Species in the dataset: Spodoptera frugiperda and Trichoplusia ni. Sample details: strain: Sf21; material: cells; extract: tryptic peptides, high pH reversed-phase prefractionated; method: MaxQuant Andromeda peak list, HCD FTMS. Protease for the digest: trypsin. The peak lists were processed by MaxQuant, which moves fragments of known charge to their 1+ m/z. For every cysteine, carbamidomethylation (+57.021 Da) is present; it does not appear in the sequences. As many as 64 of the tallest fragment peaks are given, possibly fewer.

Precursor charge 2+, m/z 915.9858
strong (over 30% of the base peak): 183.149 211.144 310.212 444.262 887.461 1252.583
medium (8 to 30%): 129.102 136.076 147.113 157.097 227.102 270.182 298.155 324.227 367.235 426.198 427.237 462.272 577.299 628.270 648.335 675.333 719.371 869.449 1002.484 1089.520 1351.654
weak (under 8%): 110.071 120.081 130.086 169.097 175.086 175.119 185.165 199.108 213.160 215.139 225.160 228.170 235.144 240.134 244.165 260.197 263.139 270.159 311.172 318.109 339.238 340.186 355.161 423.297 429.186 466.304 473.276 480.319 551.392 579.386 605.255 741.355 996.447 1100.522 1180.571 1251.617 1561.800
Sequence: GVLPIVYSDPAAADW[Oxidation]LK
How sure: 90%
PTMs: oxidation on W15 | Elemental formula: C86H131N19O25 | Error: +0.4 ppm | Explained intensity: 60% | Bond coverage: 14 of 16 | Protein: Pyruvate kinase (LOC118281561, A0A2H1V6Z8) | Protein positions: 473-489 | Neutral mass: 1829.957 Da
Assignments:
- a2, 129.102
- y1-NH3, 130.086
- imm(Y), 136.076
- y1, 147.113
- b2, 157.097
- int. PAA, 240.134
- y2, 260.197
- b3, 270.182
- int. VLP, 310.212
- int. PAAA, 311.172
- int. LPI, 324.227
- a4, 339.238
- int. DPAA, 355.161
- b4, 367.235
- int. VLPI, 423.297
- int. PAAAD, 426.198
- y3-H2O, 444.262
- y3, 462.272
- int. PIVY, 473.276
- b5, 480.319
- a6, 551.392
- y4, 577.299
- b6, 579.386
- int. PAAADW[Oxidation], 628.270
- y5, 648.335
- int. PIVYSD, 675.333
- y6, 719.371
- y8-H2O, 869.449
- y8, 887.461
- y9, 1002.484
- y10, 1089.520
- y11, 1252.583
- y12, 1351.654
- y14, 1561.800